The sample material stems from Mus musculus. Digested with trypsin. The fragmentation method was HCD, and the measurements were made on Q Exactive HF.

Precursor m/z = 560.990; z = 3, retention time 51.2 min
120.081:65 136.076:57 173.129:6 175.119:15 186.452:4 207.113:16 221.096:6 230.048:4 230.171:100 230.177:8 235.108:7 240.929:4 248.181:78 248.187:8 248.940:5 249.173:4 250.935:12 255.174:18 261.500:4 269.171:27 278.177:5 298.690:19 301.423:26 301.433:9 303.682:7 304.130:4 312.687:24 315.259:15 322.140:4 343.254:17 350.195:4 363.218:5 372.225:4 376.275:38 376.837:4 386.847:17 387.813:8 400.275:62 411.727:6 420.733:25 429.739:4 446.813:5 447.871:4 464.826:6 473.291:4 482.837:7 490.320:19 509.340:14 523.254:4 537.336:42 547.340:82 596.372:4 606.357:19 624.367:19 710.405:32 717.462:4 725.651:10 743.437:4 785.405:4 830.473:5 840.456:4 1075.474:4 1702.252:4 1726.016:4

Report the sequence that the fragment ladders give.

With m/z 560.990 and charge 3+, the precursor has a neutral mass of 1679.948 Da.

The y series is read from the C-terminus and starts from water plus a proton (19.018):
y1 376.275: +357.257 = K(+229.16)
y2 490.320: +114.045 = N
y3 547.340: +57.020 = G
y4 710.405: +163.065 = Y
Gap from the last y ion to MH+: 970.55 = a gap of unknown composition

With a proton (1.007) as the starting point, the b ladder from the N-terminus reads:
b1 343.254: +342.247 = L/I with the terminal +229.16
b2 400.275: +57.021 = G
b3 537.336: +137.061 = H
b4 624.367: +87.031 = S

b 624.367 plus y 710.405 differs from the neutral mass plus two protons by 347.19 = a gap of unknown composition

Partial sequence: [TMT6plex]-LGHS[gap 347.19]YGNK[TMT6plex]. I and L are not distinguished.

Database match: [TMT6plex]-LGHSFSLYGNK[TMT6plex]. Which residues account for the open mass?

The gap of 347.19 is FSL, calculated 347.185.
Peptide mass: 1679.940 Da (calculated).

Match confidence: 99%
Assignments: 230.171 -> intact tag, 547.340 -> y3, 120.081 -> imm(F), 400.275 -> b2, 136.076 -> imm(Y), 537.336 -> b3, 376.275 -> y1, 710.405 -> y4, 269.171 -> b3(2+), 420.733 -> b6-H2O(2+), 312.687 -> b4(2+), 624.367 -> b4, 606.357 -> b4-H2O, 490.320 -> y2, 343.254 -> b1, 207.113 -> SF-CO internal, 315.259 -> a1, 509.340 -> a3, 303.682 -> b4-H2O(2+), 235.108 -> SF internal, 429.739 -> b6(2+), 322.140 -> SFS internal, 596.372 -> a4, 473.291 -> y2-NH3, 304.130 -> SFS-H2O internal, 840.456 -> b6-H2O